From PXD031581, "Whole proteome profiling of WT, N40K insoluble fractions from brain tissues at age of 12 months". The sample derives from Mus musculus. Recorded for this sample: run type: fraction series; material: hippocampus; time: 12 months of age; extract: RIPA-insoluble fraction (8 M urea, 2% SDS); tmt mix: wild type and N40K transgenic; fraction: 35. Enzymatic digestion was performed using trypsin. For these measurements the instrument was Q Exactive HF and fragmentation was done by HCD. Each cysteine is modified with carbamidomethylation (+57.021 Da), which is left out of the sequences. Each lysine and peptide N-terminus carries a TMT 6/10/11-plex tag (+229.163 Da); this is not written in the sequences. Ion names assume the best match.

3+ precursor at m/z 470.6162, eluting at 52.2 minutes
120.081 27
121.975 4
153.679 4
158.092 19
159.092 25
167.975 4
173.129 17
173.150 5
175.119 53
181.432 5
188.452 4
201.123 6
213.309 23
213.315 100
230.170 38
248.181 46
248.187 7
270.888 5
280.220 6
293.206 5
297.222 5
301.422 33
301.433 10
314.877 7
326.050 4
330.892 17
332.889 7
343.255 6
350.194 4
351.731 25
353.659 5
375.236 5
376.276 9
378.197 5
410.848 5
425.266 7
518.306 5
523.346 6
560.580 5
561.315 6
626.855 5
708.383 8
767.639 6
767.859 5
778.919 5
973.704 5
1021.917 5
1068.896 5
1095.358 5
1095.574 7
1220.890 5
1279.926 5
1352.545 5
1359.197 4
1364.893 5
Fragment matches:
- 175.119: y1
- 375.236: y3
- 561.315: y4
- 708.383: y5
- 351.731: b2++
- 425.266: b3++
- 518.306: b4++
- 158.092: y1-NH3
- 120.081: immonium F
- 159.092: immonium W
- 230.170: cleaved tag
Best candidate: KDFWSIR
Reliability: 90%
Lower-ranked matches: nothing close
Mods: only the fixed ones
Precursor mass error: +2.5 ppm
Matched intensity: 33%
Bond coverage: 4 of 6
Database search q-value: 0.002
From protein: Agrin (Agrn, A2ASQ1)
Organism: Mus musculus
Order taken from the database: K1-D2, S5-I6